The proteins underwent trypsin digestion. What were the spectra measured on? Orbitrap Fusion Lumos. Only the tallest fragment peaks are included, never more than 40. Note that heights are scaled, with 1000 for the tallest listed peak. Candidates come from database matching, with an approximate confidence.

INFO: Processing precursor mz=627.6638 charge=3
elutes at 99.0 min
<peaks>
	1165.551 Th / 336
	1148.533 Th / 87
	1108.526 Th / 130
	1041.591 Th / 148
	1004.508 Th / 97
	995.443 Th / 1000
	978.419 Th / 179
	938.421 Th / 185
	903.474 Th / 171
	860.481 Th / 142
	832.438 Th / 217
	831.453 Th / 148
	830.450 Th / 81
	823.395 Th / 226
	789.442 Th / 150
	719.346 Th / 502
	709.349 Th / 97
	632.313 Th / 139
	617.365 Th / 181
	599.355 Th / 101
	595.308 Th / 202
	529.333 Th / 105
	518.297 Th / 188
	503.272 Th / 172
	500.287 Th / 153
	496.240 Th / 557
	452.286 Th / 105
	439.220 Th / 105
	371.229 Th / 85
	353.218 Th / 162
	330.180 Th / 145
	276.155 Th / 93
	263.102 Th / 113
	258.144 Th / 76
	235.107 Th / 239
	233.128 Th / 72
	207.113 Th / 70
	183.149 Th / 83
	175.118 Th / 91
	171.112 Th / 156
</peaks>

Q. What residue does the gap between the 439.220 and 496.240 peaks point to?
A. The difference is 57.020, which corresponds to glycine (G), residue mass 57.021.

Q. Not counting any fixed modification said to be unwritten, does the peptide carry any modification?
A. No, none to report.

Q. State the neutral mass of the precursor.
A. The value is 1879.970 Da, the product of (m/z − 1.00728) and 3.

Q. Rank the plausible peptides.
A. FSLVAVVGLGDNNVGYEK
Assignment confidence: confident, 99%

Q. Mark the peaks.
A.
int(VA): 171.112
a2: 207.113
b2: 235.107
y2-H2O: 258.144
y2: 276.155
b3-H2O: 330.180
int(SLVA): 371.229
y3: 439.220
y4: 496.240
b5-H2O: 500.287
b5: 518.297
y5: 595.308
b6-H2O: 599.355
b6: 617.365
y6: 709.349
y7: 823.395
y8: 938.421
y9-NH3: 978.419
y9: 995.443
y10: 1108.526
y11: 1165.551